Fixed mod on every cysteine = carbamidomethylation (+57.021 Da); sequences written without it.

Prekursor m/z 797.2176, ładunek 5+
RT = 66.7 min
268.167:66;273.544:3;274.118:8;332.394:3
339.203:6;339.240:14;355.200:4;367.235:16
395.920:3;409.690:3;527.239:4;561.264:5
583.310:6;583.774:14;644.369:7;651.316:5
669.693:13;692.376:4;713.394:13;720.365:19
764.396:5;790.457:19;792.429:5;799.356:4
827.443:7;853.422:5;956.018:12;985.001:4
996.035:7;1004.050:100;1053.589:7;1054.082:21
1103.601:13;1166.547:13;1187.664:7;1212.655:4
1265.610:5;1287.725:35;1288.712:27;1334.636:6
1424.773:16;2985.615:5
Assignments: 790.457 y6 | 1287.725 y11 | 644.369 y11++ | 1424.773 y12 | 1004.050 y18++ | 669.693 y18+++ | 1053.589 y19++ | 651.316 b6 | 764.396 b7 | 1166.547 b11 | 583.774 b11++ | 1265.610 b12 | 1334.636 b13-H2O | 268.167 PAV internal | 274.118 SW internal | 339.203 APAV internal | 355.200 PGSL internal | 367.235 PAVV internal | 583.310 PGSLID internal
Sequence: INNAHTIGCNAVSWAPAVVPGSLIDHPSGQKPNYIKR - 90%
Mods: only the fixed ones
Molecular formula: C176H277N53O51S
Theoretical neutral mass: 3981.0432 Da
Precursor mass error: +2.1 ppm
Share of listed intensity explained: 65%
Bonds covered: 9 of 36
Source protein: Protein SEC13 homolog (SEC13, P55735)
Protein positions: 145-181
Taxon: Homo sapiens
Observed mass: 3981.052 Da

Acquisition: The biological source of the sample is Homo sapiens. The study compares the global phosphoproteomes of two patient-matched colon cancer cell lines, SW480 (primary tumour) and SW620 (lymph node metastasis), to find constitutive signalling changes linked to metastasis. Three replicate samples (A, B, C) were fractionated and enriched for phosphopeptides by IMAC or TiO2, with non-enriched peptide runs also acquired. Conditions of this sample: material: cultured colon cancer cells; method: Q Exactive LC-MS/MS. enzyme=trypsin. Fragmentation was done with HCD.